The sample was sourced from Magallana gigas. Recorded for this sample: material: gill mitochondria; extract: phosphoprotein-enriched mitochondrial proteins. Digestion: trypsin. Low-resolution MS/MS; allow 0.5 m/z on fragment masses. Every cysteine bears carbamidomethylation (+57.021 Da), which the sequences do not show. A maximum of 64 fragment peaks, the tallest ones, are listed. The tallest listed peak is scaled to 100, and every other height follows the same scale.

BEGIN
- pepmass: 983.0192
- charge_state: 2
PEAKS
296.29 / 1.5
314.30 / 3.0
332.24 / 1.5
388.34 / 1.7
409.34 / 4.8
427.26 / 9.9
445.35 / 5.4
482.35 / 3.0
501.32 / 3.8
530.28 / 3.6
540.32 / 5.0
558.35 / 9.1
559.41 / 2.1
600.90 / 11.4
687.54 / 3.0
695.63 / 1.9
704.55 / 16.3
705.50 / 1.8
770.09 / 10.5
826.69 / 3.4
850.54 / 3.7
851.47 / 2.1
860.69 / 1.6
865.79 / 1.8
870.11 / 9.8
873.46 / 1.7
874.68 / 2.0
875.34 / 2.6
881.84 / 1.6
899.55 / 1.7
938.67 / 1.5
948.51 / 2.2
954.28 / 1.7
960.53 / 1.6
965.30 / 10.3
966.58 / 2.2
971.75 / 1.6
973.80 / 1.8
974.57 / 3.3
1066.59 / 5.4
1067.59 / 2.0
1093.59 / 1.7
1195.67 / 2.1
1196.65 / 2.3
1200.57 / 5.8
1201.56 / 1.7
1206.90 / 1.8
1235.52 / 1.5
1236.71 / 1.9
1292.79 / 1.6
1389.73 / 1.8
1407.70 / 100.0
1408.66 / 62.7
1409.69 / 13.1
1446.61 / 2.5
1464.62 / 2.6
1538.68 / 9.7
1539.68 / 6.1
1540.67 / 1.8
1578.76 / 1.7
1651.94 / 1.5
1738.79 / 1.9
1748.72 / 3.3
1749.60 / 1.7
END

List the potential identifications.
1) LISLMPDESEYSVLLQK, probability 99%

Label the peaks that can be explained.
314.30 is b3, 409.34 is b4-H2O, 427.26 is b4, 501.32 is y4, 530.28 is a5, 540.32 is b5-H2O, 558.35 is b5, 559.41 is b5 M+1, 687.54 is y6, 704.55 is y12++, 770.09 is y13++, 826.69 is y14++, 850.54 is y7, 851.47 is y7 M+1, 870.11 is y15++, 1066.59 is y9, 1067.59 is y9 M+1, 1195.67 is y10, 1389.73 is y12-H2O, 1407.70 is y12, 1408.66 is y12 M+1, 1446.61 is b13-H2O, 1464.62 is b13, 1538.68 is y13, 1539.68 is y13 M+1

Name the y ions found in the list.
y4, y6, y7, y9, y10, y12, y13, y14 and y15.

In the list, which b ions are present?
b3, b4, b5 and b13.